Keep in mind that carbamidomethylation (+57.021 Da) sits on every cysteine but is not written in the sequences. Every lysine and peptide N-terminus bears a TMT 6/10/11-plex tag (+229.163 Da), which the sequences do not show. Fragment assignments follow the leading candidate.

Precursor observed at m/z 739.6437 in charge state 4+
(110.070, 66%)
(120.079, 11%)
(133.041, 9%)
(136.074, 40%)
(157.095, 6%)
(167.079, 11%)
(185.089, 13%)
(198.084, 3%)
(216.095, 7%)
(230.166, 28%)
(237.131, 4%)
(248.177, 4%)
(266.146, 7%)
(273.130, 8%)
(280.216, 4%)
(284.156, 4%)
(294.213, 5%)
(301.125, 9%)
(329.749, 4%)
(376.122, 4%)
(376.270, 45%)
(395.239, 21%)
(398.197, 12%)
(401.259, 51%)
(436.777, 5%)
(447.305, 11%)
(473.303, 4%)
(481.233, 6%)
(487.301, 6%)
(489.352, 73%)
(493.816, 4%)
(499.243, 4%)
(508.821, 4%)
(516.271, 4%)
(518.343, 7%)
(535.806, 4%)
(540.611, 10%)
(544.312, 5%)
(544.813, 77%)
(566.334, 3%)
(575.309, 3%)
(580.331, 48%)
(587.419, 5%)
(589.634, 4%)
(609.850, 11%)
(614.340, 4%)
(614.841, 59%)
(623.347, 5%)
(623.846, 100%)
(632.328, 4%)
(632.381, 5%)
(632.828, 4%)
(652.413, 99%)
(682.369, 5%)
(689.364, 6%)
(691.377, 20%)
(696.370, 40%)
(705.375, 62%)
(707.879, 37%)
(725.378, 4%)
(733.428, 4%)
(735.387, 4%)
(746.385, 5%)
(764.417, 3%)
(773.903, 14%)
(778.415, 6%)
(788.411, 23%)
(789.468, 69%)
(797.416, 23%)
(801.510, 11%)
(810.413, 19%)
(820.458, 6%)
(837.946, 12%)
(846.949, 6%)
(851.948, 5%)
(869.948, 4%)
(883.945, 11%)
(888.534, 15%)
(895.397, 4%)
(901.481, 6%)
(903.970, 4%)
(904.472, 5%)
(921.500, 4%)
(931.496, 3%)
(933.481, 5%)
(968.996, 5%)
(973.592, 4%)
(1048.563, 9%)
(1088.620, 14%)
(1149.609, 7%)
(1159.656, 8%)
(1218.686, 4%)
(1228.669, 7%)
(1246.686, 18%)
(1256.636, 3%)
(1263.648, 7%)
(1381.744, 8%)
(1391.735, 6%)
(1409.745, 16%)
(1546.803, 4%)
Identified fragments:
H immonium	110.070
C(cam) immonium	133.041
Y immonium	136.074
internal PS-CO	157.095
internal PS-H2O	167.079
internal PS	185.089
internal NT-H2O	198.084
internal NT	216.095
whole tag	230.166
internal VH	237.131
internal PSV-H2O	266.146
internal HY-CO	273.130
internal PSV	284.156
b(1)++	294.213
internal HY	301.125
internal NTC	376.122
y(1)+	376.270
y(4)++	395.239
internal PSVN	398.197
b(3)++	401.259
b(4)++	436.777
b(5)++	487.301
y(2)+	489.352
internal PSVNT	499.243
y(11)+++	516.271
b(6)-H2O++	535.806
b(6)++	544.813
y(7)++	575.309
b(7)++	580.331
b(1)+	587.419
b(8)-H2O++	614.841
b(8)++	623.846
y(8)++	632.328
y(8)++ iso1	632.828
y(3)+	652.413
b(9)-H2O++	696.370
b(9)++	705.375
y(10)++	725.378
precursor-NH3++++	735.387
y(11)++	773.903
b(11)-H2O++	788.411
y(4)+	789.468
b(11)++	797.416
b(3)+	801.510
b(12)-H2O++	837.946
b(12)++	846.949
y(5)+	888.534
b(13)++	903.970
b(13)++ iso1	904.472
b(5)+	973.592
y(6)+	1048.563
b(6)+	1088.620
y(7)+	1149.609
b(7)+	1159.656
a(8)+	1218.686
b(8)-H2O+	1228.669
b(8)+	1246.686
y(8)+	1263.648
a(9)+	1381.744
b(9)-H2O+	1391.735
b(9)+	1409.745
y(11)+	1546.803
Possible sequences:
1) KVDATDASYPSVNTCVHYLK (confidence 0.99)
Chemical formula: C123[13C]12H214N29[15N]3O39S
Precursor mass error: -10.9 ppm
From protein: E3 ubiquitin-protein ligase HECTD1 (Hectd1, Q69ZR2)
Organism: Mus musculus
Order taken from the database: V2-D3

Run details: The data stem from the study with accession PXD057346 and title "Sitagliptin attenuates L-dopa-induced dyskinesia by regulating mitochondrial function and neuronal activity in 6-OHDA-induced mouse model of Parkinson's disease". The sample was sourced from Mus musculus. Recorded for this sample: run type: fraction series; material: striatum; mixed conditions: vehicle + L-dopa and sitagliptin + L-dopa; fraction: fraction 09. Proteolytic enzyme: trypsin. The instrument was Orbitrap Exploris 240, and the fragmentation method was HCD.